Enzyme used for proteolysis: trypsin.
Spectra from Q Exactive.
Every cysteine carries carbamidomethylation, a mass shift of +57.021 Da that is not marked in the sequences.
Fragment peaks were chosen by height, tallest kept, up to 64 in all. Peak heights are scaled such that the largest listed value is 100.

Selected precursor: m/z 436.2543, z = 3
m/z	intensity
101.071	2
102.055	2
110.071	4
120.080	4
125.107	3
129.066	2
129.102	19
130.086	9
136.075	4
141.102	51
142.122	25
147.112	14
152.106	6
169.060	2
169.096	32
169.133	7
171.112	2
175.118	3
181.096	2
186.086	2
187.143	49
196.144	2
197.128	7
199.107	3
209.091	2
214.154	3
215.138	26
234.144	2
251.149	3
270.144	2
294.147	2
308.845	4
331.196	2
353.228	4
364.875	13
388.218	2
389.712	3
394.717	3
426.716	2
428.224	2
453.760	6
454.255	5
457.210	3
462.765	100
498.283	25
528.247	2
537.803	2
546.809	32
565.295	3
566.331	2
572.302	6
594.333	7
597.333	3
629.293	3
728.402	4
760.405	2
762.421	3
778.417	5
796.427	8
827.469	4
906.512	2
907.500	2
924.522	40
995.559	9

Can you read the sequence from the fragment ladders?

Neutral precursor mass: 1305.741 Da, from m/z 436.2543 at charge 3+.

y ions, from the C-terminus, starting at water plus a proton (19.018):
y1 147.112: +128.094 = K
y2 234.144: +87.032 = S
y3 331.196: +97.052 = P
y4 388.218: +57.022 = G
y6 572.302: +184.084 = a gap consistent with P + S
y7 728.402: +156.100 = R
y8 827.469: +99.067 = V
y9 924.522: +97.053 = P
y10 995.559: +71.037 = A
Whole peptide (MH+) minus the last y ion: 311.19 = residues left unassigned

The steps fix {311.19}APVR{184.084}GPSK, where a mass stands for residues that they leave open.

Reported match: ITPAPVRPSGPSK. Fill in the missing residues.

311.19: ITP, 311.185 by calculation
184.084: PS, 184.085 by calculation
The peptide's calculated mass is 1305.740 Da.

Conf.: 99%
Ion assignments: 129.102 [y1-H2O]; 130.086 [y1-NH3]; 141.102 [internal PA-CO]; 147.112 [y1]; 169.096 [internal PA]; 171.112 [internal TP-CO]; 181.096 [internal TP-H2O]; 187.143 [a2]; 197.128 [b2-H2O]; 199.107 [internal TP]; 215.138 [b2]; 234.144 [y2]; 270.144 [internal TPA]; 331.196 [y3]; 353.228 [internal PVR]; 364.875 [y11^3+]; 388.218 [y4]; 453.760 [y9-H2O^2+]; 454.255 [y9-NH3^2+]; 462.765 [y9^2+]; 498.283 [y10^2+]; 537.803 [y11-H2O^2+]; 546.809 [y11^2+]; 572.302 [y6]; 594.333 [internal PVRPSG]; 597.333 [y12^2+]; 728.402 [y7]; 827.469 [y8]; 906.512 [y9-H2O]; 907.500 [y9-NH3]; 924.522 [y9]; 995.559 [y10]